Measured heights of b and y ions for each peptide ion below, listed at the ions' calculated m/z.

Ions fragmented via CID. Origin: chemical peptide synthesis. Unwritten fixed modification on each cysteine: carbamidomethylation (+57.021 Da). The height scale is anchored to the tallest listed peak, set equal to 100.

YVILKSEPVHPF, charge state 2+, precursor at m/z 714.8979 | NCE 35
Peak: 263.139 / 53 <y2>
Peak: 376.223 / 25 <b3>
Peak: 400.198 / 6 <y3>
Peak: 417.242 / 1 <b7^2+>
Peak: 465.768 / 2 <b8^2+>
Peak: 470.748 / 6 <y8^2+>
Peak: 489.307 / 13 <b4>
Peak: 499.266 / 5 <y4>
Peak: 515.303 / 3 <b9^2+>
Peak: 527.290 / 9 <y9^2+>
Peak: 583.832 / 61 <y10^2+>
Peak: 596.319 / 46 <y5>
Peak: 617.402 / 18 <b5>
Peak: 632.358 / 51 <b11^2+>
Peak: 633.366 / 35 <y11^2+>
Peak: 704.434 / 8 <b6>
Peak: 725.362 / 6 <y6>
Peak: 812.394 / 65 <y7>
Peak: 833.477 / 26 <b7>
Peak: 930.529 / 3 <b8>
Peak: 940.489 / 39 <y8>
Peak: 1029.598 / 22 <b9>
Peak: 1053.573 / 22 <y9>
Peak: 1166.657 / 100 <y10>
Peak: 1263.710 / 1 <b11>

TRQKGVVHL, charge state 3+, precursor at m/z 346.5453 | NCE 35
Peak: 129.582 / 7 <b2^2+>
Peak: 132.102 / 7 <y1>
Peak: 258.156 / 11 <b2>
Peak: 262.663 / 1 <y5^2+>
Peak: 269.161 / 6 <y2>
Peak: 286.169 / 3 <b5^2+>
Peak: 326.711 / 5 <y6^2+>
Peak: 335.703 / 4 <b6^2+>
Peak: 368.229 / 10 <y3>
Peak: 385.238 / 13 <b7^2+>
Peak: 386.215 / 7 <b3>
Peak: 453.767 / 100 <b8^2+>
Peak: 467.298 / 3 <y4>
Peak: 468.791 / 3 <y8^2+>
Peak: 514.310 / 7 <b4>
Peak: 524.319 / 15 <y5>

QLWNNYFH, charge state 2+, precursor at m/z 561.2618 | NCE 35
Peak: 242.150 / 22 <b2>
Peak: 303.145 / 33 <y2>
Peak: 440.690 / 100 <y6^2+>
Peak: 466.208 / 56 <y3>
Peak: 580.251 / 44 <y4>
Peak: 694.294 / 78 <y5>
Peak: 880.374 / 67 <y6>

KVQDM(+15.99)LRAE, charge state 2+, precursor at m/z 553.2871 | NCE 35
Peak: 219.098 / 3 <y2>
Peak: 228.171 / 7 <b2>
Peak: 356.229 / 4 <b3>
Peak: 375.199 / 13 <y3>
Peak: 439.705 / 3 <y7^2+>
Peak: 444.242 / 19 <b7^2+>
Peak: 471.256 / 100 <b4>
Peak: 479.761 / 20 <b8^2+>
Peak: 488.283 / 22 <y4>
Peak: 489.240 / 13 <y8^2+>
Peak: 618.292 / 3 <b5>
Peak: 635.318 / 94 <y5>
Peak: 731.376 / 5 <b6>
Peak: 750.345 / 25 <y6>
Peak: 878.404 / 54 <y7>
Peak: 977.472 / 38 <y8>

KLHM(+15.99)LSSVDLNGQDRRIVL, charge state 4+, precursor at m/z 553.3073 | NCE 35
Peak: 242.186 / 1 <b2>
Peak: 263.644 / 2 <b4^2+>
Peak: 320.186 / 8 <b5^2+>
Peak: 328.732 / 7 <y5^2+>
Peak: 363.702 / 17 <b6^2+>
Peak: 379.245 / 4 <b3>
Peak: 380.874 / 2 <b10^3+>
Peak: 407.218 / 6 <b7^2+>
Peak: 456.752 / 15 <b8^2+>
Peak: 466.600 / 4 <y12^3+>
Peak: 478.785 / 7 <y8^2+>
Peak: 495.611 / 3 <y13^3+>
Peak: 500.355 / 2 <y4>
Peak: 514.266 / 12 <b9^2+>
Peak: 518.924 / 2 <b14^3+>
Peak: 524.622 / 3 <y14^3+>
Peak: 526.281 / 5 <b4>
Peak: 535.807 / 19 <y9^2+>
Peak: 570.808 / 3 <b10^2+>
Peak: 592.349 / 26 <y10^2+>
Peak: 611.328 / 5 <y16^3+>
Peak: 622.992 / 1 <b16^3+>
Peak: 639.365 / 5 <b5>
Peak: 649.862 / 100 <y11^2+>
Peak: 656.457 / 9 <y5>
Peak: 657.014 / 8 <y17^3+>
Peak: 660.686 / 1 <b17^3+>
Peak: 693.709 / 8 <b18^3+>
Peak: 694.709 / 12 <y18^3+>
Peak: 699.397 / 38 <y12^2+>
Peak: 720.369 / 3 <b13^2+>
Peak: 726.397 / 3 <b6>
Peak: 742.913 / 68 <y13^2+>
Peak: 777.883 / 8 <b14^2+>
Peak: 786.429 / 39 <y14^2+>
Peak: 813.429 / 3 <b7>
Peak: 842.971 / 3 <y15^2+>
Peak: 916.488 / 2 <y16^2+>

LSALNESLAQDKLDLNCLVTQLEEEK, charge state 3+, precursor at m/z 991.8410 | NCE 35
Peak: 385.245 / 3 <b4>
Peak: 388.195 / 3 <y6^2+>
Peak: 405.198 / 11 <y3>
Peak: 488.253 / 2 <y8^2+>
Peak: 534.241 / 13 <y4>
Peak: 544.795 / 3 <y9^2+>
Peak: 624.811 / 2 <y10^2+>
Peak: 628.330 / 5 <b6>
Peak: 635.836 / 5 <b12^2+>
Peak: 647.325 / 21 <y5>
Peak: 681.832 / 7 <y11^2+>
Peak: 715.362 / 7 <b7>
Peak: 738.374 / 6 <y12^2+>
Peak: 749.891 / 6 <b14^2+>
Peak: 775.383 / 15 <y6>
Peak: 795.888 / 5 <y13^2+>
Peak: 806.433 / 12 <b15^2+>
Peak: 828.446 / 8 <b8>
Peak: 852.430 / 9 <y14^2+>
Peak: 863.455 / 17 <b16^2+>
Peak: 876.431 / 100 <y7>
Peak: 899.483 / 14 <b9>
Peak: 916.477 / 24 <y15^2+>
Peak: 943.470 / 21 <b17^2+>
Peak: 973.991 / 83 <y16^2+>
Peak: 975.499 / 64 <y8>
Peak: 1000.012 / 6 <b18^2+>
Peak: 1027.542 / 12 <b10>
Peak: 1038.020 / 16 <y17^2+>
Peak: 1049.546 / 19 <b19^2+>
Peak: 1073.538 / 39 <y18^2+>
Peak: 1088.583 / 31 <y9>
Peak: 1100.070 / 15 <b20^2+>
Peak: 1130.080 / 9 <y19^2+>
Peak: 1142.569 / 7 <b11>
Peak: 1164.099 / 9 <b21^2+>
Peak: 1173.597 / 45 <y20^2+>
Peak: 1220.641 / 24 <b22^2+>
Peak: 1238.118 / 23 <y21^2+>
Peak: 1248.614 / 29 <y10>
Peak: 1270.664 / 12 <b12>
Peak: 1285.162 / 9 <b23^2+>
Peak: 1295.139 / 11 <y22^2+>
Peak: 1349.684 / 11 <b24^2+>
Peak: 1351.681 / 9 <y23^2+>
Peak: 1362.657 / 18 <y11>
Peak: 1383.748 / 6 <b13>
Peak: 1387.200 / 5 <y24^2+>
Peak: 1414.205 / 5 <b25^2+>
Peak: 1430.716 / 4 <y25^2+>
Peak: 1475.741 / 7 <y12>
Peak: 1498.775 / 4 <b14>
Peak: 1590.768 / 2 <y13>
Peak: 1611.859 / 3 <b15>
Peak: 1725.902 / 3 <b16>